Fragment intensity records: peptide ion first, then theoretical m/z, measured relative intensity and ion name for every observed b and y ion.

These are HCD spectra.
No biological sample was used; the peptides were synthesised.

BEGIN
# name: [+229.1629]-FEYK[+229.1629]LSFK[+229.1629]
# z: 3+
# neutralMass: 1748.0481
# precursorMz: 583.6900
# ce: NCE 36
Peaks
Mz 376.276, int 55, ion y(1)
Mz 377.239, int 46, ion b(1)
Mz 506.281, int 69, ion b(2)
Mz 513.805, int 63, ion b(4)(2+)
Mz 523.344, int 45, ion y(2)
Mz 540.863, int 28, ion y(5)(2+)
Mz 570.347, int 47, ion b(5)(2+)
Mz 610.376, int 94, ion y(3)
Mz 613.863, int 46, ion b(6)(2+)
Mz 622.394, int 100, ion y(6)(2+)
Mz 669.345, int 22, ion b(3)
Mz 686.916, int 80, ion y(7)(2+)
Mz 723.460, int 62, ion y(4)
Mz 1026.602, int 5, ion b(4)
Mz 1080.718, int 3, ion y(5)
Mz 1139.687, int 4, ion b(5)
Mz 1226.719, int 3, ion b(6)
Mz 1243.781, int 2, ion y(6)
Mz 1373.787, int 2, ion b(7)
END

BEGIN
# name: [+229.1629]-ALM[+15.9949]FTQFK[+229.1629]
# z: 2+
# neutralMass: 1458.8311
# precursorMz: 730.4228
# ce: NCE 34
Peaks
Mz 301.207, int 100, ion b(1)
Mz 376.276, int 53, ion y(1)
Mz 414.291, int 71, ion b(2)
Mz 523.344, int 32, ion y(2)
Mz 561.327, int 16, ion b(3)
Mz 651.403, int 28, ion y(3)
Mz 708.395, int 13, ion b(4)
Mz 752.450, int 26, ion y(4)
Mz 809.443, int 4, ion b(5)
Mz 899.519, int 18, ion y(5)
Mz 937.501, int 5, ion b(6)
Mz 1046.554, int 3, ion y(6)
Mz 1159.638, int 3, ion y(7)
END

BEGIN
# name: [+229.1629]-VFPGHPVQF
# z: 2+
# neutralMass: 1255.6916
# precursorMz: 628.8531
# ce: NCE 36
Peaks
Mz 166.086, int 13, ion y(1)
Mz 294.145, int 10, ion y(2)
Mz 329.239, int 24, ion b(1)
Mz 384.224, int 57, ion b(5)(2+)
Mz 393.213, int 2, ion y(3)
Mz 432.750, int 11, ion b(6)(2+)
Mz 476.307, int 46, ion b(2)
Mz 482.284, int 11, ion b(7)(2+)
Mz 490.266, int 9, ion y(4)
Mz 546.314, int 8, ion b(8)(2+)
Mz 573.360, int 3, ion b(3)
Mz 630.381, int 100, ion b(4)
Mz 767.440, int 58, ion b(5)
Mz 781.399, int 2, ion y(7)
Mz 864.493, int 1, ion b(6)
Mz 928.468, int 1, ion y(8)
Mz 963.561, int 1, ion b(7)
END

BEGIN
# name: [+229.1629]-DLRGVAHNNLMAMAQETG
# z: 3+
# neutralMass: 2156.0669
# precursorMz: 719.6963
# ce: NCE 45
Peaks
Mz 177.087, int 13, ion y(2)
Mz 307.695, int 1, ion b(3)(2+)
Mz 336.206, int 1, ion b(4)(2+)
Mz 345.197, int 40, ion b(1)
Mz 385.740, int 2, ion b(5)(2+)
Mz 421.258, int 9, ion b(6)(2+)
Mz 458.281, int 7, ion b(2)
Mz 489.788, int 28, ion b(7)(2+)
Mz 546.809, int 35, ion b(8)(2+)
Mz 603.831, int 100, ion b(9)(2+)
Mz 614.382, int 2, ion b(3)
Mz 660.373, int 29, ion b(10)(2+)
Mz 725.893, int 10, ion b(11)(2+)
Mz 761.411, int 6, ion b(12)(2+)
Mz 770.472, int 2, ion b(5)
Mz 841.509, int 4, ion b(6)
Mz 862.450, int 3, ion b(14)(2+)
Mz 978.568, int 2, ion b(7)
END

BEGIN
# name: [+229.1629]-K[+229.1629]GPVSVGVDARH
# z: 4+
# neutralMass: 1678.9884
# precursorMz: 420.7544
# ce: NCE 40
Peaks
Mz 156.077, int 19, ion y(1)
Mz 192.111, int 8, ion y(3)(2+)
Mz 249.625, int 3, ion y(4)(2+)
Mz 294.218, int 6, ion b(1)(2+)
Mz 299.159, int 2, ion y(5)(2+)
Mz 312.178, int 3, ion y(2)
Mz 322.728, int 82, ion b(2)(2+)
Mz 327.670, int 2, ion y(6)(2+)
Mz 371.255, int 12, ion b(3)(2+)
Mz 383.215, int 45, ion y(3)
Mz 420.789, int 71, ion b(4)(2+)
Mz 464.305, int 100, ion b(5)(2+)
Mz 498.242, int 43, ion y(4)
Mz 513.839, int 10, ion b(6)(2+)
Mz 542.350, int 23, ion b(7)(2+)
Mz 587.428, int 2, ion b(1)
Mz 597.310, int 5, ion y(5)
Mz 644.450, int 1, ion b(2)
Mz 649.398, int 2, ion b(9)(2+)
Mz 654.332, int 22, ion y(6)
Mz 753.400, int 1, ion y(7)
Mz 840.571, int 1, ion b(4)
END

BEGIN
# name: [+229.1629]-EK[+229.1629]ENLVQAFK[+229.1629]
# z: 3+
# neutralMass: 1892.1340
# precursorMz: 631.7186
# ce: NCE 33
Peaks
Mz 262.176, int 4, ion y(2)(2+)
Mz 358.739, int 4, ion b(2)(2+)
Mz 359.213, int 5, ion b(1)
Mz 361.724, int 2, ion y(4)(2+)
Mz 376.276, int 28, ion y(1)
Mz 423.260, int 18, ion b(3)(2+)
Mz 480.282, int 56, ion b(4)(2+)
Mz 523.344, int 52, ion y(2)
Mz 536.824, int 100, ion b(5)(2+)
Mz 586.358, int 87, ion b(6)(2+)
Mz 594.381, int 38, ion y(3)
Mz 650.387, int 45, ion b(7)(2+)
Mz 685.906, int 17, ion b(8)(2+)
Mz 722.440, int 32, ion y(4)
Mz 759.440, int 3, ion b(9)(2+)
Mz 767.971, int 3, ion y(9)(2+)
Mz 821.508, int 9, ion y(5)
Mz 934.592, int 2, ion y(6)
Mz 959.556, int 2, ion b(4)
Mz 1048.635, int 1, ion y(7)
Mz 1072.640, int 2, ion b(5)
Mz 1171.709, int 2, ion b(6)
END

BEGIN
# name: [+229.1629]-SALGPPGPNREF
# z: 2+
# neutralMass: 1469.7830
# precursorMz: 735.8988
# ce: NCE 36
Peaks
Mz 166.086, int 2, ion y(1)
Mz 317.202, int 36, ion b(1)
Mz 388.239, int 67, ion b(2)
Mz 408.704, int 2, ion y(7)(2+)
Mz 451.230, int 5, ion y(3)
Mz 457.230, int 3, ion y(8)(2+)
Mz 501.323, int 55, ion b(3)
Mz 558.345, int 100, ion b(4)
Mz 588.838, int 17, ion b(10)(2+)
Mz 653.359, int 11, ion b(11)(2+)
Mz 655.398, int 12, ion b(5)
Mz 719.347, int 7, ion y(6)
Mz 752.450, int 2, ion b(6)
Mz 809.472, int 25, ion b(7)
Mz 816.400, int 14, ion y(7)
Mz 913.453, int 24, ion y(8)
Mz 970.474, int 32, ion y(9)
Mz 1020.568, int 3, ion b(9)
Mz 1083.558, int 13, ion y(10)
Mz 1154.595, int 13, ion y(11)
END

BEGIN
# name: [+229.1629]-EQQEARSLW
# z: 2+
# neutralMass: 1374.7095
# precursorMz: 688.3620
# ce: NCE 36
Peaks
Mz 205.097, int 40, ion y(1)
Mz 359.213, int 60, ion b(1)
Mz 486.259, int 51, ion b(6)(2+)
Mz 487.271, int 36, ion b(2)
Mz 529.775, int 28, ion b(7)(2+)
Mz 586.317, int 22, ion b(8)(2+)
Mz 615.330, int 50, ion b(3)
Mz 632.352, int 86, ion y(5)
Mz 744.373, int 100, ion b(4)
Mz 761.394, int 18, ion y(6)
Mz 815.410, int 37, ion b(5)
Mz 889.453, int 17, ion y(7)
Mz 1017.511, int 56, ion y(8)
END

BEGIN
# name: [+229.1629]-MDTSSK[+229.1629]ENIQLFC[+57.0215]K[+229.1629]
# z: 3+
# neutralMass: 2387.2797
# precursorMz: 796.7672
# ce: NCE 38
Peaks
Mz 361.211, int 7, ion b(1)
Mz 376.276, int 22, ion y(1)
Mz 476.238, int 20, ion b(2)
Mz 536.306, int 16, ion y(2)
Mz 554.807, int 3, ion b(6)(2+)
Mz 577.285, int 3, ion b(3)
Mz 619.329, int 8, ion b(7)(2+)
Mz 640.847, int 1, ion y(8)(2+)
Mz 664.317, int 3, ion b(4)
Mz 676.350, int 24, ion b(8)(2+)
Mz 683.375, int 16, ion y(3)
Mz 732.892, int 9, ion b(9)(2+)
Mz 751.349, int 2, ion b(5)
Mz 796.459, int 100, ion y(4)
Mz 853.463, int 7, ion b(11)(2+)
Mz 906.508, int 3, ion y(11)(2+)
Mz 924.517, int 8, ion y(5)
Mz 926.998, int 2, ion b(12)(2+)
Mz 957.032, int 4, ion y(12)(2+)
Mz 1014.545, int 1, ion y(13)(2+)
Mz 1037.602, int 3, ion y(6)
Mz 1108.607, int 4, ion b(6)
Mz 1151.644, int 3, ion y(7)
Mz 1280.687, int 2, ion y(8)
Mz 1351.693, int 1, ion b(8)
END

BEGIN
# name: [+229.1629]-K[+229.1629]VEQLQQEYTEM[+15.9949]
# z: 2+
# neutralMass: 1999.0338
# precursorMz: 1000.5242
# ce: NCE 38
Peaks
Mz 166.053, int 50, ion y(1)
Mz 295.096, int 12, ion y(2)
Mz 396.144, int 9, ion y(3)
Mz 559.207, int 3, ion y(4)
Mz 587.428, int 46, ion b(1)
Mz 592.874, int 100, ion b(6)(2+)
Mz 656.903, int 76, ion b(7)(2+)
Mz 686.497, int 19, ion b(2)
Mz 721.424, int 82, ion b(8)(2+)
Mz 802.956, int 10, ion b(9)(2+)
Mz 815.539, int 31, ion b(3)
Mz 853.480, int 3, ion b(10)(2+)
Mz 918.001, int 2, ion b(11)(2+)
Mz 943.598, int 44, ion b(4)
Mz 1056.682, int 24, ion b(5)
Mz 1184.740, int 24, ion b(6)
Mz 1312.799, int 9, ion b(7)
Mz 1441.842, int 7, ion b(8)
END

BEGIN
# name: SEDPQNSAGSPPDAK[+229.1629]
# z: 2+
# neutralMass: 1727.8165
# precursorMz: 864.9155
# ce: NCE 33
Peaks
Mz 217.082, int 2, ion b(2)
Mz 332.109, int 2, ion b(3)
Mz 376.276, int 14, ion y(1)
Mz 447.313, int 25, ion y(2)
Mz 557.220, int 4, ion b(5)
Mz 562.340, int 6, ion y(3)
Mz 659.393, int 13, ion y(4)
Mz 671.263, int 4, ion b(6)
Mz 699.365, int 11, ion y(12)(2+)
Mz 756.445, int 100, ion y(5)
Mz 758.295, int 5, ion b(7)
Mz 829.332, int 7, ion b(8)
Mz 843.477, int 10, ion y(6)
Mz 900.499, int 30, ion y(7)
Mz 971.536, int 15, ion y(8)
Mz 973.386, int 3, ion b(10)
Mz 1058.568, int 12, ion y(9)
Mz 1172.611, int 8, ion y(10)
END